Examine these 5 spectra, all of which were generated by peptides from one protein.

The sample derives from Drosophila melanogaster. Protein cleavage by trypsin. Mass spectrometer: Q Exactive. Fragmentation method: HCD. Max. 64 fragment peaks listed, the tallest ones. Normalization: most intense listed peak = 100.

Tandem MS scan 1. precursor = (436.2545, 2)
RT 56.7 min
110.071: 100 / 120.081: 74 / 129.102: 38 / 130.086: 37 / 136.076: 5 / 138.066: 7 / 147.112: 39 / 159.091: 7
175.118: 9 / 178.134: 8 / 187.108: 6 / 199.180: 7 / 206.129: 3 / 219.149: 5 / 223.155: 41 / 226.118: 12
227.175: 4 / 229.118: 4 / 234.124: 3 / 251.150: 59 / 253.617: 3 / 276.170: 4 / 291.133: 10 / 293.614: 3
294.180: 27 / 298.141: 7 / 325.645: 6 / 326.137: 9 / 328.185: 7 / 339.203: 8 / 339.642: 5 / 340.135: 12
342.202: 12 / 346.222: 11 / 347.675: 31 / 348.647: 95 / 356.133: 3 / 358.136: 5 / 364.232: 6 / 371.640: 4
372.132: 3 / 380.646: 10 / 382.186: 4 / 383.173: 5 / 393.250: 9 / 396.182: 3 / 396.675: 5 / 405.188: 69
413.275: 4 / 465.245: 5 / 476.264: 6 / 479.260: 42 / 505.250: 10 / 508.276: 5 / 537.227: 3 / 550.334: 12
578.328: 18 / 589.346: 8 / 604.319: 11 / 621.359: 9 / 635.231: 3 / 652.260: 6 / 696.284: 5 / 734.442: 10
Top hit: HLLDVFK
Chance of being right: 0.99
Fragment matches:
110.07: immonium H
120.08: immonium F
129.10: y1-H2O
130.09: y1-NH3
147.11: y1
199.18: internal-LL-CO
223.16: a2
227.18: internal-LL
229.12: internal-LD
251.15: b2
276.17: y2-H2O
294.18: y2
328.19: internal-LDV
342.20: internal-LLD
346.22: b3-H2O
364.23: b3
393.25: y3
479.26: b4
508.28: y4
550.33: a5
578.33: b5
621.36: y5
734.44: y6

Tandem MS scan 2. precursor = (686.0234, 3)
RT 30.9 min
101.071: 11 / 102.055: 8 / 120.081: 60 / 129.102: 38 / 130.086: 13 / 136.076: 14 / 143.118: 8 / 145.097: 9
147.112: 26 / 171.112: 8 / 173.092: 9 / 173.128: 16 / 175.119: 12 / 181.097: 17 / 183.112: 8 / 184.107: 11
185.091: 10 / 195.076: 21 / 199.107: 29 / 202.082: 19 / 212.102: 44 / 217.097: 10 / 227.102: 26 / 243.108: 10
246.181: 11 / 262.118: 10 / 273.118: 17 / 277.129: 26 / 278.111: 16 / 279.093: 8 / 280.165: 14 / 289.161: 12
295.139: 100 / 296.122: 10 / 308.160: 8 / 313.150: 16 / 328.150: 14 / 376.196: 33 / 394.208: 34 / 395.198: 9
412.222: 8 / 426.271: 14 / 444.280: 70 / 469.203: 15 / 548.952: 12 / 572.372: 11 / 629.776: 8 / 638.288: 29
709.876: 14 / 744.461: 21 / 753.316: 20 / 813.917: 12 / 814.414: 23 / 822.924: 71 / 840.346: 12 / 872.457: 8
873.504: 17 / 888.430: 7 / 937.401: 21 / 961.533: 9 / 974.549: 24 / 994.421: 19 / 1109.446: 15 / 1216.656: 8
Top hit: NPTVPETTNQTETAKPTVK
Chance of being right: 0.99
Fragment matches:
101.07: immonium Q
102.06: immonium E
129.10: y1-H2O
130.09: y1-NH3
145.10: internal-TA-CO
147.11: y1
171.11: internal-PT-CO
173.09: internal-TA
181.10: internal-PT-H2O
184.11: a2
195.08: b2-NH3
199.11: internal-PT
212.10: b2
227.10: internal-PE
243.11: internal-NQ
246.18: y2
295.14: b3-H2O
296.12: b3-NH3
313.15: b3
328.15: internal-PET
394.21: b4-H2O
412.22: b4
426.27: y4-H2O
444.28: y4
572.37: y5
709.88: y13²⁺
744.46: y7
813.92: y15-H2O²⁺
814.41: y15-NH3²⁺
822.92: y15²⁺
872.46: y16²⁺
873.50: y8
974.55: y9
1216.66: y11

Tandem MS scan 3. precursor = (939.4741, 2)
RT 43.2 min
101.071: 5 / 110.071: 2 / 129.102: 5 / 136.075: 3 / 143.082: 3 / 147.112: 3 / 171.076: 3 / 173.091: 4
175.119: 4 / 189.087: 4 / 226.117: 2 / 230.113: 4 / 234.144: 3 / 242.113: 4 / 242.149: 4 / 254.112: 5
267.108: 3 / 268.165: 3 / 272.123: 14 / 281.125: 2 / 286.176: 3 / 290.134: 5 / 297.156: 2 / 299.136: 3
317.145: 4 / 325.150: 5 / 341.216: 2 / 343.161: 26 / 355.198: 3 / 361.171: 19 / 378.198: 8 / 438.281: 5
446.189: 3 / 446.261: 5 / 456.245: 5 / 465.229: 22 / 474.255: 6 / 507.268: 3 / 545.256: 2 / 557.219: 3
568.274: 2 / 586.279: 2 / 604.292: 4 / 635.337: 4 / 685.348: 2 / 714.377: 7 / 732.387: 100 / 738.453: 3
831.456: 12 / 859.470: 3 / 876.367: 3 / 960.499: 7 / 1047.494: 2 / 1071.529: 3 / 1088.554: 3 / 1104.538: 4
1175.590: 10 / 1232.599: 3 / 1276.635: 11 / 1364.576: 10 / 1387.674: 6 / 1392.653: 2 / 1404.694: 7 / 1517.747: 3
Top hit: TSTAIQTSQEVPGISGSSK
Chance of being right: 0.99
Fragment matches:
101.07: immonium Q
129.10: y1-H2O
147.11: y1
171.08: b2-H2O
173.09: internal-TA
189.09: b2
230.11: internal-QT
234.14: y2
242.15: internal-IQ
268.17: internal-PGI
272.12: b3-H2O
286.18: internal-TAI
290.13: b3
299.14: internal-QTS-H2O
317.15: internal-QTS
343.16: b4-H2O
355.20: internal-PGIS
361.17: b4
378.20: y4
446.19: internal-TSQE
446.26: a5
456.25: b5-H2O
465.23: y5
474.26: b5
635.34: y7
685.35: b7-H2O
714.38: y8-H2O
732.39: y8
831.46: y9
960.50: y10
1047.49: b10
1071.53: y11-NH3
1088.55: y11
1175.59: y12
1276.64: y13
1387.67: y14-NH3
1404.69: y14

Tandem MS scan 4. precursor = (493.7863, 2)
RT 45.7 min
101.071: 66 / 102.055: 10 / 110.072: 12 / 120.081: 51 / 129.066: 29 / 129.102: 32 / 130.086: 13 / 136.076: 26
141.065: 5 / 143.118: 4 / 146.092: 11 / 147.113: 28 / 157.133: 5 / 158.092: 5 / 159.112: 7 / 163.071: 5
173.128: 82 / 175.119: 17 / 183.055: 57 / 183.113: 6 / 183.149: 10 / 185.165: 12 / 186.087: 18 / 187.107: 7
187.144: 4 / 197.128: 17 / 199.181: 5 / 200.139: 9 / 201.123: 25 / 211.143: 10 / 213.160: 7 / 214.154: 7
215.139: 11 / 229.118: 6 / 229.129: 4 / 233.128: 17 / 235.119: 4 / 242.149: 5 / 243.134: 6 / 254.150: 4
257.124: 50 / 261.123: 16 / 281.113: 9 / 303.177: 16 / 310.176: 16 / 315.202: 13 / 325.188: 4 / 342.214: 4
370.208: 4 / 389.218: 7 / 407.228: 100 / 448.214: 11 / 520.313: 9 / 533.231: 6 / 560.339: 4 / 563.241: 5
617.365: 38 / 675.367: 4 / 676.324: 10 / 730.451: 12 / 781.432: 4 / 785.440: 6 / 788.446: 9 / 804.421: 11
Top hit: AGQLPLPYK
Chance of being right: 0.99
Fragment matches:
101.07: a2
129.07: b2
129.10: y1-H2O
130.09: y1-NH3
136.08: immonium Y
147.11: y1
229.13: a3
257.12: b3
310.18: y2
342.21: a4
370.21: b4
389.22: y3-H2O
407.23: y3
520.31: y4
617.37: y5
730.45: y6

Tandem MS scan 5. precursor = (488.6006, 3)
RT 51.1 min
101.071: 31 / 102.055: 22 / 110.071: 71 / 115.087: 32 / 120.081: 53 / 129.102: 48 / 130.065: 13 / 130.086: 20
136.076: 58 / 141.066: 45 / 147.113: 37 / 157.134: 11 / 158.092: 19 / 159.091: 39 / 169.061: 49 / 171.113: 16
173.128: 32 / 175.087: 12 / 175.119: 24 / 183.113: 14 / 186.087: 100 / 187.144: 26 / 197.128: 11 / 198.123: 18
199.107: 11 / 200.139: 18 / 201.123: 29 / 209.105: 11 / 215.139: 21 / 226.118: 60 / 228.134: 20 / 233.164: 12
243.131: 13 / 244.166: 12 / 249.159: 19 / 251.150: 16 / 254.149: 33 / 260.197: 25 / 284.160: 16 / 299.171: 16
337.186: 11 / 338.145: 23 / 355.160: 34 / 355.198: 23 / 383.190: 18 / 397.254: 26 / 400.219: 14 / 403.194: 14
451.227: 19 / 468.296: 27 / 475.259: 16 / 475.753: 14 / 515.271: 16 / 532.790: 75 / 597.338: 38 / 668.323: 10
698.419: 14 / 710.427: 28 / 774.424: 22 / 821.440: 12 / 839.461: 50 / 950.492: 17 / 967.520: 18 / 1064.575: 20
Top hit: ANLTPQEIEAHLK
Chance of being right: 0.99
Fragment matches:
101.07: immonium Q
102.06: immonium E
110.07: immonium H
129.10: y1-H2O
130.09: y1-NH3
147.11: y1
158.09: a2
169.06: b2-NH3
171.11: internal-TP-CO
186.09: b2
187.14: internal-LT-CO
197.13: internal-LT-H2O
198.12: internal-PQ-CO
199.11: internal-TP
200.14: internal-NL-CO
209.11: internal-AH
215.14: internal-LT
226.12: internal-PQ
228.13: internal-NL
251.15: internal-HL
260.20: y2
299.17: b3
338.15: internal-EAH
355.16: internal-PQE
383.19: b4-NH3
397.25: y3
400.22: b4
451.23: internal-IEAH
468.30: y4
475.26: y8-H2O²⁺
475.75: y8-NH3²⁺
532.79: y9²⁺
597.34: y5
668.32: internal-PQEIEA
839.46: y7
950.49: y8-NH3
967.52: y8
1064.58: y9

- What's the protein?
  Double parked, isoform A (dup, Q7JVY2).

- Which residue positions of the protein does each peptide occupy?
  AGQLPLPYK (313-321), HLLDVFK (324-330), TSTAIQTSQEVPGISGSSK (564-582), NPTVPETTNQTETAKPTVK (583-601), ANLTPQEIEAHLK (686-698).

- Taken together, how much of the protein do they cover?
  Residues covered: 67; residues in the protein: 743; coverage: 9%.